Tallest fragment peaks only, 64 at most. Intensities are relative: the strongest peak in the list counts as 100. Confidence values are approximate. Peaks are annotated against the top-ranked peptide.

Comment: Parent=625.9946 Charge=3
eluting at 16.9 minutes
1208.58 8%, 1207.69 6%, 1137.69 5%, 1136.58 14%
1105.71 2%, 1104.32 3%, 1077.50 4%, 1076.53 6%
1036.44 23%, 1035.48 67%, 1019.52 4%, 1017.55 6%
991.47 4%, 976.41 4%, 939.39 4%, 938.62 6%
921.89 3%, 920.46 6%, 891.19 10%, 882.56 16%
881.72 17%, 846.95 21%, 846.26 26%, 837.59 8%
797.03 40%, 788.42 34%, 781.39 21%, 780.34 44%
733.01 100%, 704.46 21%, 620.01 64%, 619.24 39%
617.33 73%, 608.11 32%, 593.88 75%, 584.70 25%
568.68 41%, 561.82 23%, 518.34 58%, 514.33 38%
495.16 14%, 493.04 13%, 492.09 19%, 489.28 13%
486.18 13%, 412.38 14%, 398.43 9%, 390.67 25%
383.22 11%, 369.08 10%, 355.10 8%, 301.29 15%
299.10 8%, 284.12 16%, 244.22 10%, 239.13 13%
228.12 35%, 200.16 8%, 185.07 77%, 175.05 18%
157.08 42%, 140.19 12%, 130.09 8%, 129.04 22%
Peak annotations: 489.28 -> y4 | 780.34 -> y7 +PGH | 390.67 -> y7 2+ | 1035.48 -> y10 +PGT | 518.34 -> y10 2+ | 1136.58 -> y11 +T | 568.68 -> y11 2+ | 1207.69 -> y12 +A | 704.46 -> y14 2+ +AE | 733.01 -> y15 2+ +G | 797.03 -> y16 2+ +Q | 846.26 -> y17 2+ +V | 185.07 -> b2 +IA | 284.12 -> b3 +V | 244.22 -> y2-H2O | 1017.55 -> y10-H2O | 837.59 -> y17-H2O 2+ | 157.08 -> a2 | 412.38 -> b4 or b9-H2O 2+ | 881.72 -> y18 2+ or y8 | 620.01 -> prec-H2O 3+ | 781.39 -> y7 iso1 | 1036.44 -> y10 iso1 | 1137.69 -> y11 iso1
Leading candidate: IAVQGAEATPGTPGHARKD, probability 99%
Modifications: none
Elemental formula: C79H130N26O27
Matched intensity: 53%
Cleavages seen: 9 of 18
Protein: Microtubule-associated serine/threonine-protein kinase 3 (Mast3, Q3U214)
Species: Mus musculus
Measured neutral mass: 1874.962 Da

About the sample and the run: The analysed material came from Mus musculus. Conditions of this sample: strain: Swiss; material: brain synaptic membrane fraction; time: postnatal day 15; extract: co-immunoprecipitation, on-bead tryptic digest. Proteolytic enzyme: trypsin. Acquisition details: instrument Orbitrap Fusion, fragmentation HCD. Fragment m/z values are accurate only to about 0.5.